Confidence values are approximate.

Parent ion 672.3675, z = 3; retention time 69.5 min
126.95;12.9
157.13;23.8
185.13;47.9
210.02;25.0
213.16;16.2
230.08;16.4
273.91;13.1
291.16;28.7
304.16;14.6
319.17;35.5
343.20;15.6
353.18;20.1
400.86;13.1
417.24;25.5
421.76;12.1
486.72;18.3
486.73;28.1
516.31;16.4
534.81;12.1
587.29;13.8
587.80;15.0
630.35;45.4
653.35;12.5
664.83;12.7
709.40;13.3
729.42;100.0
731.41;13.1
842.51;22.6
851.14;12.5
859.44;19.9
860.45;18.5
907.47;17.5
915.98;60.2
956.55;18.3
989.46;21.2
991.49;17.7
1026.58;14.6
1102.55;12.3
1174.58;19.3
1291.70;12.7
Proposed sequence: ALLDNAKEGFNIVNVLER (firm, 99%)
Mods: none | Precursor mass error: -2.0 ppm | Protein match: DNA-directed RNA polymerase subunit (CHLRE_12g529600v5, A0A2K3D4R2) | Observed mass: 2014.081 Da | Stretches of unproven order: A1-L2, D4-A6, K7-F10, E17-R18
Peak identities: 157.13 a2+, 185.13 b2+, 213.16 internal IV, 230.08 internal DN, 304.16 y2+, 417.24 y3+, 421.76 y7++, 516.31 y4+, 630.35 y5+, 709.40 y12++, 729.42 y6+, 842.51 y7+, 859.44 y15++, 907.47 y16-NH3++, 915.98 y16++, 956.55 y8+

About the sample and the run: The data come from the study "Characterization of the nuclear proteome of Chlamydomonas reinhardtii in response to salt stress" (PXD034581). The sample was taken from Chlamydomonas reinhardtii. Recorded for this sample: strain: CC-503 cw92 mt+; material: cells; extract: nuclear proteins; medium: TAP medium; time: 24 h. The protease used was trypsin. MS used: maXis.